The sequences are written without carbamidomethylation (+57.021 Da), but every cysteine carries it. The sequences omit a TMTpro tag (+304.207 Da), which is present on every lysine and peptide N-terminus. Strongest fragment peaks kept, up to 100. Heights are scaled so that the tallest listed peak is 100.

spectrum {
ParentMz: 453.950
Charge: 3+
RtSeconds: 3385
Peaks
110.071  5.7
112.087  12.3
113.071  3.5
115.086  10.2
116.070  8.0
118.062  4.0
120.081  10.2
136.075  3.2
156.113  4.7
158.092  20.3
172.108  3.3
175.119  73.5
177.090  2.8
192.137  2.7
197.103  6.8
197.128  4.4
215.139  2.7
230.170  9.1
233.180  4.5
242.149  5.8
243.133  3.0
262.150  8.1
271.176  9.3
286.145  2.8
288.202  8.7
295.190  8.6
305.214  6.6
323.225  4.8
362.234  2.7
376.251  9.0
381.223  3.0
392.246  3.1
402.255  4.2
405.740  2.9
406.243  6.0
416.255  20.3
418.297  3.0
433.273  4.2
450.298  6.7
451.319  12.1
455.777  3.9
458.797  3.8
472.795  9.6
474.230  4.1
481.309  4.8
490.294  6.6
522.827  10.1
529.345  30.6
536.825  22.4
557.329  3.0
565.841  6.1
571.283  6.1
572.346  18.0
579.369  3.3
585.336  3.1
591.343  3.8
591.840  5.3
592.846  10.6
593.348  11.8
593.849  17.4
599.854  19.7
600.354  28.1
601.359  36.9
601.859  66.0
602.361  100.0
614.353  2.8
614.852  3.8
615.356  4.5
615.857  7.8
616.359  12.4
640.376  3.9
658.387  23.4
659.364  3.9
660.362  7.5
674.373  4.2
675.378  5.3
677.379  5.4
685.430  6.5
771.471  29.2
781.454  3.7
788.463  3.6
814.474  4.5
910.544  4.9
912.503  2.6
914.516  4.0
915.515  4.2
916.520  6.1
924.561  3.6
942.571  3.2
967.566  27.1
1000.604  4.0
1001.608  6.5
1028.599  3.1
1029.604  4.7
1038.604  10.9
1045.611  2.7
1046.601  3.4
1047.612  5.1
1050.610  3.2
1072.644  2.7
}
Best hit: AGRLELQLR (99%)
Modified residues: only the fixed ones; Chemical formula: C53[13C]7H107N17[15N]2O16; Calculated mass: 1358.8319 Da; Backbone bonds with an ion: 8 of 8; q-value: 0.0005; From protein: Growth arrest-specific protein 6 (GAS6, Q14393); Position in protein: 352-360; Organism: Homo sapiens; Order not fixed by the main ion series: none
Fragment annotation:
* 112.09 = R-NH3 immonium
* 158.09 = y1-NH3
* 175.12 = y1
* 271.18 = y2-NH3
* 288.20 = y2
* 295.19 = b3++
* 305.21 = cleaved tag
* 376.25 = b1
* 433.27 = b2
* 455.78 = y7-NH3++
* 472.80 = b6++
* 529.35 = y4
* 536.83 = b7++
* 572.35 = b3-NH3
* 640.38 = y5-H2O
* 658.39 = y5
* 685.43 = b4-NH3
* 771.47 = y6
* 814.47 = b5-NH3
* 910.54 = y7-NH3
* 967.57 = y8-NH3
* 1072.64 = b7

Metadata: Species of origin: Homo sapiens. Digestion enzyme: trypsin. The instrument was Orbitrap Exploris 480, and the fragmentation method was HCD.